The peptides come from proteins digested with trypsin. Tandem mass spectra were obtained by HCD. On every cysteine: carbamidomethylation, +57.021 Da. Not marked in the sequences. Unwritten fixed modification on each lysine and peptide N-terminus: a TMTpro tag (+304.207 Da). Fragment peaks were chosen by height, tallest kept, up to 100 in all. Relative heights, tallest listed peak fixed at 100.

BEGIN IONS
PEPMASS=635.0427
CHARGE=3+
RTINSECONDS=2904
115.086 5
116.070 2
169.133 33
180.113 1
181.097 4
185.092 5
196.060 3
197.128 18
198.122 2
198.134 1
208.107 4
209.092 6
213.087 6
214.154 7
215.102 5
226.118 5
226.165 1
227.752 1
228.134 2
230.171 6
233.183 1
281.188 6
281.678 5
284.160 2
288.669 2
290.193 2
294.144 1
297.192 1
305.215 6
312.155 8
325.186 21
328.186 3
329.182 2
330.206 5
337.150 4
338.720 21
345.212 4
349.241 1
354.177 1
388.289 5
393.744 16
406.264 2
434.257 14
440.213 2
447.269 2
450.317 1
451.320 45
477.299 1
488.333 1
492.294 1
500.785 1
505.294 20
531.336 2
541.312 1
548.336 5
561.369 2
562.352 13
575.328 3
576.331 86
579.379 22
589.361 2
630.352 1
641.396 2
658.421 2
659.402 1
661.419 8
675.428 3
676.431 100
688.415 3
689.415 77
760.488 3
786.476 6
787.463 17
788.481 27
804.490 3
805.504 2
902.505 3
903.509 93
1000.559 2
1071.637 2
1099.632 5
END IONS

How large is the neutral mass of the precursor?
1902.106 Da, from (m/z − 1.00728) × 3.

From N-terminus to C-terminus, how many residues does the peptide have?
A total of 12 residues.

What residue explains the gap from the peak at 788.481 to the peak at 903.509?
The spacing comes out at 115.028. That corresponds to aspartate (D), residue mass 115.027.

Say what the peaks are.
int PV-CO (169.133) | int DP-CO (185.092) | int PV (197.128) | int QP-CO (198.122) | int PV M+1 (198.134) | int DP (213.087) | int VD (215.102) | int QP (226.118) | y1++ (226.165) | int VQ (228.134) | y2-NH3++ (281.678) | y2++ (290.193) | tag ion (305.215) | int VDP (312.155) | int PVQ (325.186) | int IVD (328.186) | y3-NH3++ (330.206) | y3++ (338.720) | int QPQ (354.177) | a1+ (406.264) | b1+ (434.257) | int DPVQ (440.213) | y1+ (451.320) | a2+ (477.299) | y6-NH3++ (492.294) | b2+ (505.294) | a3+ (548.336) | y2-H2O+ (561.369) | y2-NH3+ (562.352) | b3+ (576.331) | y2+ (579.379) | y3-H2O+ (658.421) | y3-NH3+ (659.402) | a4+ (661.419) | y3+ (676.431) | b4+ (689.415) | a5+ (760.488) | y4-H2O+ (786.476) | y4-NH3+ (787.463) | b5+ (788.481) | y4+ (804.490) | b6+ (903.509) | b7+ (1000.559) | a8+ (1071.637) | b8+ (1099.632)

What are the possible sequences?
EAAIVDPVQPQK
Confidence: 99%

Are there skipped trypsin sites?
Zero.

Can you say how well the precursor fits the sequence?
The computed m/z is 635.0430; the error is therefore -0.5 ppm.

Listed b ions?
b1, b2, b3, b4, b5, b6, b7 and b8.

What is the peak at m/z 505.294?
Assignment for m/z 505.294: b2+, i.e. the first 2 residues (EA), charge 1+.